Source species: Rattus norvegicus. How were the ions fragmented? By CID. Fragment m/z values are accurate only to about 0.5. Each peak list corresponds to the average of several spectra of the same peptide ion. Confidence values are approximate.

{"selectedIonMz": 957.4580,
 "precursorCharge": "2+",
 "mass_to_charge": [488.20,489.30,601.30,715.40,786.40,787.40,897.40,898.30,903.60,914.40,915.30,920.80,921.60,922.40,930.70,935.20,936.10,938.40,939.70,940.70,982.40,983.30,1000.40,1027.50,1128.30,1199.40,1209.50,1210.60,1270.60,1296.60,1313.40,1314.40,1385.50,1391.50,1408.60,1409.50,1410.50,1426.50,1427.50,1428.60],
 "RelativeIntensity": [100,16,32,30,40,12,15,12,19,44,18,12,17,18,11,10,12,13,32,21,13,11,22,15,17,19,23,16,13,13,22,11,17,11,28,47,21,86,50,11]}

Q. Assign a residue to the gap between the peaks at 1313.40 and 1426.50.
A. A gap of 113.10 fits leucine or isoleucine (L/I), residue mass 113.08.

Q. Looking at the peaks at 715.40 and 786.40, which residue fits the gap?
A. Peak-to-peak difference 71.00; matches alanine (A), residue mass 71.04.

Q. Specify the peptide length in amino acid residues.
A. Residue count: 17.

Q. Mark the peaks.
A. 488.20 y4 | 601.30 y5 +L | 715.40 y6 +N | 786.40 y7 +A | 914.40 y8 +Q | 1027.50 y9 +I | 1270.60 y11 +DQ | 1385.50 y12 +D | 1000.40 b9 | 1128.30 b10 +Q | 1199.40 b11 +A | 1313.40 b12 +N | 1426.50 b13 +L | 897.40 y8-17 | 982.40 b9-18 | 1296.60 b12-17 | 1408.60 b13-18 | 489.30 y4 isotope | 787.40 y7 isotope | 915.30 y8 isotope | 1314.40 b12 isotope | 1427.50 b13 isotope

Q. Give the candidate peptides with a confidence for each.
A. GTQELDDQIQANLPDEK
Probability correct: 99%

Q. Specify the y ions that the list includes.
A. y4, y5, y6, y7, y8, y9, y11 and y12.